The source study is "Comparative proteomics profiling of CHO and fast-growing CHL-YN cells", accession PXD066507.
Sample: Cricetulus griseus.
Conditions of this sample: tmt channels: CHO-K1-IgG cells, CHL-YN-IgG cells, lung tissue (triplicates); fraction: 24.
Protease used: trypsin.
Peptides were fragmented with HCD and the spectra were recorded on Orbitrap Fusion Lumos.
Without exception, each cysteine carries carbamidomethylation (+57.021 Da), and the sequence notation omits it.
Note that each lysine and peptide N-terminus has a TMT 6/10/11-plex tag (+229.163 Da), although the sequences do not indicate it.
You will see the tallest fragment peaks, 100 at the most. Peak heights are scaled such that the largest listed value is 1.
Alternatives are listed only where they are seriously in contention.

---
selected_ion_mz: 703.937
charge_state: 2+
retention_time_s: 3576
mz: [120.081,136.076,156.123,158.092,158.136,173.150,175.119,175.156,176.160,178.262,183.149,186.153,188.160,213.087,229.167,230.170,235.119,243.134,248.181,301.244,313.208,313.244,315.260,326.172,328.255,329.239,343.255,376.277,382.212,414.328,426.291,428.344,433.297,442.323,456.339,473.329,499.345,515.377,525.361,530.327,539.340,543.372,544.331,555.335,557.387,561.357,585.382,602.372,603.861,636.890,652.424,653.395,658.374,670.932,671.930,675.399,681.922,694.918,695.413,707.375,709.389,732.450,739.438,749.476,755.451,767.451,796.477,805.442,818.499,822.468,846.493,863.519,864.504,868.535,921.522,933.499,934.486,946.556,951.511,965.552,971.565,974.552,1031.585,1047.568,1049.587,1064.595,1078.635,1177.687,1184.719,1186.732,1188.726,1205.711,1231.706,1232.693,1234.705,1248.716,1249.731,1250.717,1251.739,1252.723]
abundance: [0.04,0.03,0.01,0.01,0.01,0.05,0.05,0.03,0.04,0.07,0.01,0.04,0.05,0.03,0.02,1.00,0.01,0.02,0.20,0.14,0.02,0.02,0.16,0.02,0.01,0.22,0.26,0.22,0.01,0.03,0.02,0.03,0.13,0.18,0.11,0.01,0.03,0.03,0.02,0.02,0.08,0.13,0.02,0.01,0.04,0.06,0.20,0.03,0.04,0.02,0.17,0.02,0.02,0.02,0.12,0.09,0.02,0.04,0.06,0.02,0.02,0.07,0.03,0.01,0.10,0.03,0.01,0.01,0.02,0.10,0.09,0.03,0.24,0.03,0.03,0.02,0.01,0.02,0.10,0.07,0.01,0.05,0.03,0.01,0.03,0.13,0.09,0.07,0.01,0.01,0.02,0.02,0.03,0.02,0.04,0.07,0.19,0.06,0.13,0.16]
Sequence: VLTPDLYK
Certainty: secure
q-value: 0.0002; Residues whose order the peaks leave open: none
Assignments: 136.08 immonium Y, 230.17 cleaved tag, 301.24 a1, 326.17 int PDL, 329.24 b1, 376.28 y1, 414.33 a2, 442.32 b2, 515.38 a3, 525.36 b3-H2O, 539.34 y2, 543.37 b3, 652.42 y3, 755.45 b5, 767.45 y4, 846.49 y5-H2O, 864.50 y5, 868.54 b6, 965.55 y6, 1078.64 y7
Probable second peptide in the scan: LLEFNQGK (2+), giving 433.30 y2, 456.34 b2, 561.36 y3, 585.38 b3, 675.40 y4, 732.45 b4, 822.47 y5, 951.51 y6, 974.55 b6, 1064.60 y7